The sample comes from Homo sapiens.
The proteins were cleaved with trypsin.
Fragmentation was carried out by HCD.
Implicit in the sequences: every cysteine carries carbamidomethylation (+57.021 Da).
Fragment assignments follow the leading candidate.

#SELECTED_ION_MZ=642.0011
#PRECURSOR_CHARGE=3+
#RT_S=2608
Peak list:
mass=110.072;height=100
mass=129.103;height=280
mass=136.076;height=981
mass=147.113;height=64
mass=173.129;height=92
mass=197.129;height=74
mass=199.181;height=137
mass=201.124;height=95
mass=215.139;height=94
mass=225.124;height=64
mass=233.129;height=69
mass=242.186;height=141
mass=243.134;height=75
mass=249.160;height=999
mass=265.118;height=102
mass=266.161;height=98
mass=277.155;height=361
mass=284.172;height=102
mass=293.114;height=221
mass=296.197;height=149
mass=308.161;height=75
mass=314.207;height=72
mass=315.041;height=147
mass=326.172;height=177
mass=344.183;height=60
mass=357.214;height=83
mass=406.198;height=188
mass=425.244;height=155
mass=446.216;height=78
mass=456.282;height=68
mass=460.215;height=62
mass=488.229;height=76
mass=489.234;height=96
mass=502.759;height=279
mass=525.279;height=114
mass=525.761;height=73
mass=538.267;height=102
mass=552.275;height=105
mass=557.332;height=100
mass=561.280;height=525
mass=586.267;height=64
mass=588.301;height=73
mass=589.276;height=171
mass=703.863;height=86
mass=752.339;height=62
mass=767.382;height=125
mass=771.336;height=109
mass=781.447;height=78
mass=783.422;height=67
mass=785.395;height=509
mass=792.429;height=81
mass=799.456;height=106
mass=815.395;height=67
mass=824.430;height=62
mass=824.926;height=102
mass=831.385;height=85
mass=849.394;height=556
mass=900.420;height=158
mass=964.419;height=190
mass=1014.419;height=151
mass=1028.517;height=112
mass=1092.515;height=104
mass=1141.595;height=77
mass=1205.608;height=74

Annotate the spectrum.
110.072 -> imm H, 129.103 -> y1-H2O, 136.076 -> imm Y, 147.113 -> y1, 173.129 -> internal TV-CO, 197.129 -> internal LT-H2O, 201.124 -> internal TV, 215.139 -> internal LT, 225.124 -> internal EL-H2O, 242.186 -> internal LK, 243.134 -> internal EL, 249.160 -> a2, 265.118 -> internal YT, 266.161 -> y2-H2O, 277.155 -> b2, 284.172 -> y2, 293.114 -> internal YE, 296.197 -> internal LTV-H2O, 314.207 -> internal LTV, 326.172 -> internal ELT-H2O, 344.183 -> internal ELT, 357.214 -> internal LKD, 406.198 -> b3, 456.282 -> internal VLKD, 488.229 -> y4, 525.279 -> y5-CH4SO, 589.276 -> y5, 752.339 -> y6, 785.395 -> y7-CH4SO, 792.429 -> y14-CH4SO 2+, 824.430 -> y14 2+, 824.926 -> y14 2+ isotope, 831.385 -> y7-H2O, 849.394 -> y7, 900.420 -> y8-CH4SO, 964.419 -> y8, 1028.517 -> y9-CH4SO, 1092.515 -> y9, 1141.595 -> y10-CH4SO, 1205.608 -> y10

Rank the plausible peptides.
IYELTVLKDPYTGM(+15.99)HK - 0.99